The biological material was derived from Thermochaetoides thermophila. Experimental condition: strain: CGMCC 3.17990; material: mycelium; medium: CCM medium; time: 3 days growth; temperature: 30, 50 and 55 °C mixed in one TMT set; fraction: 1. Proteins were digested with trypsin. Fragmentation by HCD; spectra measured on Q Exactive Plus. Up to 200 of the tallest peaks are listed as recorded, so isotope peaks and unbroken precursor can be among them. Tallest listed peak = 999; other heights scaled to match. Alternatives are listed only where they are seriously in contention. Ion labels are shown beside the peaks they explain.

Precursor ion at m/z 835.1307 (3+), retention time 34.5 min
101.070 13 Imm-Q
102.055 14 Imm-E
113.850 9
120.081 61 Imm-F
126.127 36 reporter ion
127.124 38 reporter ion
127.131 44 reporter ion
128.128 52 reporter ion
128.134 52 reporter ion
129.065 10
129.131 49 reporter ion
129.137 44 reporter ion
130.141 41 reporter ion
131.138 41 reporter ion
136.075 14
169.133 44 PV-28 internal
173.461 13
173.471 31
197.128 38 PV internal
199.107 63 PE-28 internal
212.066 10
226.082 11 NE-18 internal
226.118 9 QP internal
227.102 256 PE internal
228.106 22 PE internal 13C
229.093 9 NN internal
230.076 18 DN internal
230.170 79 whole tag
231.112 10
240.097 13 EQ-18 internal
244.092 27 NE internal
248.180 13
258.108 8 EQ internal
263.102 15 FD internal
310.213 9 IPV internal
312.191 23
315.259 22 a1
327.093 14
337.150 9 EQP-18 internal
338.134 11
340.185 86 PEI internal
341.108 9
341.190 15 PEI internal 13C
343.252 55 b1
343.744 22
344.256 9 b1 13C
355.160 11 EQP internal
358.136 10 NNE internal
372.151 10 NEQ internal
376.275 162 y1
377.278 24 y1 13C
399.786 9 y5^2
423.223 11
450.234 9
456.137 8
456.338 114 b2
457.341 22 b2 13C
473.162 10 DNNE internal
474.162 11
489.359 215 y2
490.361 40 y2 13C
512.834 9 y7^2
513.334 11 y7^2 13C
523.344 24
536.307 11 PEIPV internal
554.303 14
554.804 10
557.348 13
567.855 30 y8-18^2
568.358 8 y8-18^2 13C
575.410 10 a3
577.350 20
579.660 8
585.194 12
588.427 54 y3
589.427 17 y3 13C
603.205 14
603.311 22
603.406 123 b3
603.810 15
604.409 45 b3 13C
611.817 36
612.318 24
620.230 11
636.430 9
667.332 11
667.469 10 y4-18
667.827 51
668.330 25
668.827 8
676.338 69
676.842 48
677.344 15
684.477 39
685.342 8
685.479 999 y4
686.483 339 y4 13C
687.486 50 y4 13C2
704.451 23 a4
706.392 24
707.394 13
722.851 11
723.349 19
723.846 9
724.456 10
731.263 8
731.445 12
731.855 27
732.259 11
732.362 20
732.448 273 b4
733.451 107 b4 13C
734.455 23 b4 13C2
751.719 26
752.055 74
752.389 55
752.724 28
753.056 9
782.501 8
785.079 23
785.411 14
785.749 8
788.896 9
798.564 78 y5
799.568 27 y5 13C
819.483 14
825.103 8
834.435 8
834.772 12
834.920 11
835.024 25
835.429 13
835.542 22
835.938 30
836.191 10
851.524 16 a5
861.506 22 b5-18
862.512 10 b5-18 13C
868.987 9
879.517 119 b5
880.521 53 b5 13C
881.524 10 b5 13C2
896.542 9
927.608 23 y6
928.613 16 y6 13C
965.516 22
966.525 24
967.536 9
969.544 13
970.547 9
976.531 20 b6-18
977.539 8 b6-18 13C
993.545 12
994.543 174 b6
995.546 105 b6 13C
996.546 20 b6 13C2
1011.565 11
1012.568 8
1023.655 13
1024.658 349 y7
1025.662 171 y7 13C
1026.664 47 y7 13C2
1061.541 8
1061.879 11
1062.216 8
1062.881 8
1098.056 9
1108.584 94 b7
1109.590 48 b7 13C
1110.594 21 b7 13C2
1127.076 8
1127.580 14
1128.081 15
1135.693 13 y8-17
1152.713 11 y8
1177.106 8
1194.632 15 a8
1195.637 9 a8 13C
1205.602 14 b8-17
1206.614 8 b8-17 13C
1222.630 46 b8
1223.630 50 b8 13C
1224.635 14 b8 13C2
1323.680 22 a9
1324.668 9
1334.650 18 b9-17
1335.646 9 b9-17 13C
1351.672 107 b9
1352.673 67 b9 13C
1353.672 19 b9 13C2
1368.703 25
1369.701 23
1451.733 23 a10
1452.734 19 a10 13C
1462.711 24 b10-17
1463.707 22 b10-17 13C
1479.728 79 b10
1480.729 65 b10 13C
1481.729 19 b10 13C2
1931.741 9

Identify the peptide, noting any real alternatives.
{"(tmt)-ILFEFDNNEQPEIPVLK(tmt)": 0.99}

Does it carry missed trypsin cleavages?
None were missed.

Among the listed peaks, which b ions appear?
b1, b2, b3, b4, b5, b6, b7, b8, b9 and b10.

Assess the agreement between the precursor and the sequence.
The mass error is -2.9 ppm, as the calculated m/z is 835.1331.